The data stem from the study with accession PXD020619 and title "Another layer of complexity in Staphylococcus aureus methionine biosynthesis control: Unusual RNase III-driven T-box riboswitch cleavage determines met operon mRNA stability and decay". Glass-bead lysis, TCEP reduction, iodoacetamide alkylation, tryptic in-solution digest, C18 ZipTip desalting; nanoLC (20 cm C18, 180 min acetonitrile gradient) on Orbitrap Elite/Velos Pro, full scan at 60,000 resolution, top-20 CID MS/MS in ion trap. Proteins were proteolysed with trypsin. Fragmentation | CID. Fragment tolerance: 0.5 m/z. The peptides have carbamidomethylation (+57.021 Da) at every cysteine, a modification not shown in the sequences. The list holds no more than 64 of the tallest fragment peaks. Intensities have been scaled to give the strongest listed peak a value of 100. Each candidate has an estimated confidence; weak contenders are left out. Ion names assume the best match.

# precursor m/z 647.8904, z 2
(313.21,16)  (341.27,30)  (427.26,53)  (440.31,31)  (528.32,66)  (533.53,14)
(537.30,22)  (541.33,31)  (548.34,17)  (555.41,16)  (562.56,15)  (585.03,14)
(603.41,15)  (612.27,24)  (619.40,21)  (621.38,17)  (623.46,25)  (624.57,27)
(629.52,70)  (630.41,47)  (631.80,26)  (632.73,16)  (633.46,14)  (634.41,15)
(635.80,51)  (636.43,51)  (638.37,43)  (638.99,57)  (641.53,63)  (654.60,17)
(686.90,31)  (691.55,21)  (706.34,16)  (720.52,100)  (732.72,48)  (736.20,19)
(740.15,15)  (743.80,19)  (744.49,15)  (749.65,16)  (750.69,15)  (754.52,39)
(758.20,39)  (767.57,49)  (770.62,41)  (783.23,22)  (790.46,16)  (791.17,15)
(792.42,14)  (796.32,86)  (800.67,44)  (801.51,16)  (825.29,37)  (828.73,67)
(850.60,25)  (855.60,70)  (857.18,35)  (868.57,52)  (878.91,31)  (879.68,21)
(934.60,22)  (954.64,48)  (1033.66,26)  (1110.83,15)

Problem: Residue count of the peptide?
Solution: 13 residues.

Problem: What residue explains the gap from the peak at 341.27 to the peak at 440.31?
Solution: The interval measures 99.04 and matches valine (V), residue mass 99.07.

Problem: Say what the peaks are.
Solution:
313.21 → y3
427.26 → y4
528.32 → y5
641.53 → y6
754.52 → y7
855.60 → y8
954.64 → y9
341.27 → b4
440.31 → b5
541.33 → b6
654.60 → b7
767.57 → b8
868.57 → b9
1110.83 → b12
623.46 → y6-H2O
636.43 → b7-H2O
749.65 → b8-H2O
850.60 → b9-H2O
638.99 → p-H2O++

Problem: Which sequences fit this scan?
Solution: AVAVVTLITNGAR[Label:13C(6)15N(4)]
Estimated probability: 99%

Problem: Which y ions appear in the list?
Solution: y3, y4, y5, y6, y7, y8 and y9.

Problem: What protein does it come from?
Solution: Uncharacterized protein (NWMN_0430, A0A0H3K727), residues 65 to 77.

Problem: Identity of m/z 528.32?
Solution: m/z 528.32 is labelled y5, which refers to the last 5 residues (TNGAR), charge 1+.

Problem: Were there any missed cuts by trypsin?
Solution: No missed sites.